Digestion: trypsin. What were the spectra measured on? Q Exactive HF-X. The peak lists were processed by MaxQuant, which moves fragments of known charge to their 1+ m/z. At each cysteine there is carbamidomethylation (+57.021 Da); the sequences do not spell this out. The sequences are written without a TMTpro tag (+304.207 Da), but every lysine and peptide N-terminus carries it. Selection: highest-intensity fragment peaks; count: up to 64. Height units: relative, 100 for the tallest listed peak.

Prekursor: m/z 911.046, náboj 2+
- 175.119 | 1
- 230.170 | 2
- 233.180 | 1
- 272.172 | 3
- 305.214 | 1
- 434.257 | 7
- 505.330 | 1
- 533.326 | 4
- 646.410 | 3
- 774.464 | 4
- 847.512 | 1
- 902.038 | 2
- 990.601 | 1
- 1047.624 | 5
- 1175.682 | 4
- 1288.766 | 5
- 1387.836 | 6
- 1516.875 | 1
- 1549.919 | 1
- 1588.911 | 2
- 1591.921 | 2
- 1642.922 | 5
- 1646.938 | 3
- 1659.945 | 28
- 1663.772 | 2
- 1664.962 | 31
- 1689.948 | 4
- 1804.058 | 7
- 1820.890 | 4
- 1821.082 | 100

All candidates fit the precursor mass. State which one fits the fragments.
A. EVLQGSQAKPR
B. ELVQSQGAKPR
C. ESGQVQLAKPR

Answer: A
Number of matched b and y ions: 12 for A, 9 for B and 5 for C.

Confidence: 0.99
Peak identities: y1 = 175.119, y2 = 272.172, whole tag = 305.214, b1 = 434.257, a2 = 505.330, b2 = 533.326, b3 = 646.410, b4 = 774.464, parent-H2O++ = 902.038, y6 = 990.601, y7 = 1047.624, y8 = 1175.682, y9 = 1288.766, y10 = 1387.836, b9 = 1549.919, parent = 1821.082